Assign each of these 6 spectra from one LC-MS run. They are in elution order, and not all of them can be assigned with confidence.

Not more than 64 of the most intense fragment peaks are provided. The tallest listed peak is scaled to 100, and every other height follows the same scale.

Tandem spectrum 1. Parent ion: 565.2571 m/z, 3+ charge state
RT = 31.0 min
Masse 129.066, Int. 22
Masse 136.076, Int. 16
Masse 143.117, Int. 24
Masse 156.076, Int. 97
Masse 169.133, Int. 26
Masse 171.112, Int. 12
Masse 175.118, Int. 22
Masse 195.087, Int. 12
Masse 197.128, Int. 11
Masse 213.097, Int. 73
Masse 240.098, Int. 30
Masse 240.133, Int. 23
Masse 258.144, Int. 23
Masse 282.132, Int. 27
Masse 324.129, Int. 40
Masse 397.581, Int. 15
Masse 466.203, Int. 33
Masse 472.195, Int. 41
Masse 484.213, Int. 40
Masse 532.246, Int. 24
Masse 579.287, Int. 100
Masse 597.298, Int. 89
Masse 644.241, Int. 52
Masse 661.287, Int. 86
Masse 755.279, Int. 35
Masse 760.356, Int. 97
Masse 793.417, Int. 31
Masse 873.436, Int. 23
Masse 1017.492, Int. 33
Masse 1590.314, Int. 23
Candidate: SGTHTLPVEQGDMQGH (90%)
PTMs: none | Elemental formula: C69H108N22O26S | Theoretical neutral mass: 1692.7526 Da | Matched intensity: 58% | Bond coverage: 7 of 15 | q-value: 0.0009
What each peak is:
y1+: 156.076
PV-CO internal: 169.133
y2-H2O+: 195.087
PV internal: 197.128
y2+: 213.097
y3-NH3+: 324.129
b5-H2O+: 466.203
y4+: 472.195
b5+: 484.213
b6-H2O+: 579.287
b6+: 597.298
y6+: 644.241
y7-NH3+: 755.279
b8+: 793.417

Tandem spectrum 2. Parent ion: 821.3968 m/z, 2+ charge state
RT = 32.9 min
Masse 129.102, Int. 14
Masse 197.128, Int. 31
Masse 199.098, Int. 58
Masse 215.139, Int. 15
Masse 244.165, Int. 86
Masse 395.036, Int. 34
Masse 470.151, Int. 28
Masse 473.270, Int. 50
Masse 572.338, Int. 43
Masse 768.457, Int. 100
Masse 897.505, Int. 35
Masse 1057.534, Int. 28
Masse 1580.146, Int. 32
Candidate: ELNNNC[Carbamidomethyl]EPVVTQPK (90%)
PTMs: carbamidomethylation on C6 | Elemental formula: C68H112N20O25S | Theoretical neutral mass: 1640.7828 Da | Matched intensity: 73% | Bond coverage: 6 of 13 | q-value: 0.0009
What each peak is:
y1-H2O+: 129.102
PV internal: 197.128
a2+: 215.139
y2+: 244.165
y4+: 473.270
y5+: 572.338
y7+: 768.457
y8+: 897.505
y9+: 1057.534

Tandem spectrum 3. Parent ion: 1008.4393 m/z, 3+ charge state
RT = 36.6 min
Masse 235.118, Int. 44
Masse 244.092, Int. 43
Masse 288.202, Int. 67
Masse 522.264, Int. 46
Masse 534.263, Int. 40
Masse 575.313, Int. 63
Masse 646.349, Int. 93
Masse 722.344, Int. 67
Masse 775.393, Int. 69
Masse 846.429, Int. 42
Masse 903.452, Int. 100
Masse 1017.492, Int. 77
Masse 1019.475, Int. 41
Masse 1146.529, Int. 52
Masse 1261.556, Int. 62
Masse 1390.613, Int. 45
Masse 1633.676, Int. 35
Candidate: STPHVAEPAENEQDEQDENGAEASAELR (90%)
PTMs: none | Elemental formula: C121H187N37O54 | Theoretical neutral mass: 3022.3024 Da | Matched intensity: 100% | Bond coverage: 13 of 27 | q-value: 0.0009
What each peak is:
PH internal: 235.118
EN internal: 244.092
y2+: 288.202
b5+: 522.264
PHVAE internal: 534.263
y5+: 575.313
y6+: 646.349
b7+: 722.344
y7+: 775.393
y8+: 846.429
y9+: 903.452
y10+: 1017.492
b10+: 1019.475
y11+: 1146.529
y12+: 1261.556
b13+: 1390.613
y15+: 1633.676

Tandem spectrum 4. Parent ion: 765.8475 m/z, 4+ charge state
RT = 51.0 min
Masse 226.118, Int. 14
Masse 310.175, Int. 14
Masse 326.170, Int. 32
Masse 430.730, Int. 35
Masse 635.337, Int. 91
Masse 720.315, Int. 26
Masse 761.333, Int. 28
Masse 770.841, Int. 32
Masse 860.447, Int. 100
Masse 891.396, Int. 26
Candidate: GFHSEEDIDSLHATIEC[Carbamidomethyl]EQPQPDLYK selected as M+2 (60%); other (40%)
What each peak is:
QP internal: 226.118
y2+: 310.175
PDL internal: 326.170
y7++: 430.730
y5+: 635.337
b14-H2O++: 761.333
y7+: 860.447
b16++: 891.396

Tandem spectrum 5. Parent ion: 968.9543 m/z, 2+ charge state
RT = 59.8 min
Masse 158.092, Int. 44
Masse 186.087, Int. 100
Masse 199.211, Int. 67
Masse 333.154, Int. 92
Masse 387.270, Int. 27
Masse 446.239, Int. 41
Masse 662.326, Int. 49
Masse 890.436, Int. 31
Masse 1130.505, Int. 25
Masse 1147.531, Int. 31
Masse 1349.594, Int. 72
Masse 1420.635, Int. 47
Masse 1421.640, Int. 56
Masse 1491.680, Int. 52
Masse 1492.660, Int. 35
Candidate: [Carbamidomethyl]-GAFLAASDQELDC[Carbamidomethyl]DVLR (75%); other (25%)
What each peak is:
a2+: 158.092
b2+: 186.087
b3+: 333.154
y3+: 387.270
b4+: 446.239
y5+: 662.326
y7+: 890.436
y9-NH3+: 1130.505
y9+: 1147.531
y11+: 1349.594
y12+: 1420.635
y12+ 13C: 1421.640
y13+: 1491.680

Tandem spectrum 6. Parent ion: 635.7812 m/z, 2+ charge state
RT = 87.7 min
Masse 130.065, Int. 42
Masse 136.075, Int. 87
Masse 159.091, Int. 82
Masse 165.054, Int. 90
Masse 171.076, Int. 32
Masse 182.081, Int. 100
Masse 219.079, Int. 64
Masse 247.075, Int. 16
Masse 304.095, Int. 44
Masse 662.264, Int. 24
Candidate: DMGLNMQWLY (90%)
PTMs: none | Elemental formula: C57H83N13O16S2 | Theoretical neutral mass: 1269.5522 Da | Matched intensity: 72% | Bond coverage: 4 of 9 | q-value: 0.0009
What each peak is:
immonium Y: 136.075
immonium W: 159.091
y1+: 182.081
a2+: 219.079
b2+: 247.075
b3+: 304.095
b6+: 662.264

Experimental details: The sample was obtained from Bos taurus. The study asks how infection with the parasite Theileria annulata changes the protein cargo of extracellular vesicles released by host cells. EV were isolated from a bovine lymphosarcoma cell line (BL20) and the same line infected in vitro with T. annulata (TBL20), with six biological replicates each, and compared by label-free proteomics. Sample details: strain: TBL20 (BL20 infected with Theileria annulata Hissar); material: extracellular vesicles from culture supernatant; treatment: Theileria annulata infection; time: 12 hours conditioning; medium: RPMI with 20% EV-depleted fetal calf serum; extract: ultracentrifugation EV pellet, tryptic digest. The sample was digested using trypsin. The peptides were measured on Q Exactive.